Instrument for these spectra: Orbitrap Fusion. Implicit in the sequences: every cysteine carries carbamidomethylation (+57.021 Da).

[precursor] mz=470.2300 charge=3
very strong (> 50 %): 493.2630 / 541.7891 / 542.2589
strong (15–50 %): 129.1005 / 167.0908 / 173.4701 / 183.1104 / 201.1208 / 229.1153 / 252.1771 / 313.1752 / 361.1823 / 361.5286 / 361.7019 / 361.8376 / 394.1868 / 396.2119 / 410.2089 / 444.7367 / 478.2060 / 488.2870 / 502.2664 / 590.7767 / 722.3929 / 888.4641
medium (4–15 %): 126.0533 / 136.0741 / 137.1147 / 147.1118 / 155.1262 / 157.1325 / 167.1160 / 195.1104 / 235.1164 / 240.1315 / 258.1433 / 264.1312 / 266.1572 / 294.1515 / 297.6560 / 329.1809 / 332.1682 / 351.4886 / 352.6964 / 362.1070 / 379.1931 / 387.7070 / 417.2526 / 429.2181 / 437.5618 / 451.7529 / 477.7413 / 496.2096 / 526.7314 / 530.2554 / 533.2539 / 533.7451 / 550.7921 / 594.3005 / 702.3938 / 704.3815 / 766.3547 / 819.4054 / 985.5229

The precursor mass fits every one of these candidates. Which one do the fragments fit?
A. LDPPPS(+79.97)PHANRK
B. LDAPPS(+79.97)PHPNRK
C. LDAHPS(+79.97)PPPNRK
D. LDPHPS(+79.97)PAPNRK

A - LDPPPS(+79.97)PHANRK.

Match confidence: 0.99
Assigned peaks: 147.1118 (y1 +K), 417.2526 (y3 +NR), 488.2870 (y4 +A), 313.1752 (y5(2+) +H), 722.3929 (y6 +P), 361.7019 (y6(2+)), 542.2589 (y9(2+) +PPS(+79.97)), 361.8376 (y9(3+)), 590.7767 (y10(2+) +P), 394.1868 (y10(3+)), 229.1153 (b2 +LD), 129.1005 (y1-H2O), 396.2119 (y7-H3PO4(2+)), 888.4641 (y8-H3PO4), 444.7367 (y8-H3PO4(2+)), 985.5229 (y9-H3PO4), 493.2630 (y9-H3PO4(2+)), 533.2539 (y9-H2O(2+)), 533.7451 (y9-NH3(2+)), 541.7891 (y10-H3PO4(2+)), 502.2664 (b5-H2O), 201.1208 (a2), 437.5618 (precursor-H3PO4(3+)), 167.1160 (internal PP-CO), 195.1104 (internal PP), 235.1164 (internal PH), 362.1070 (internal PPS(+79.97))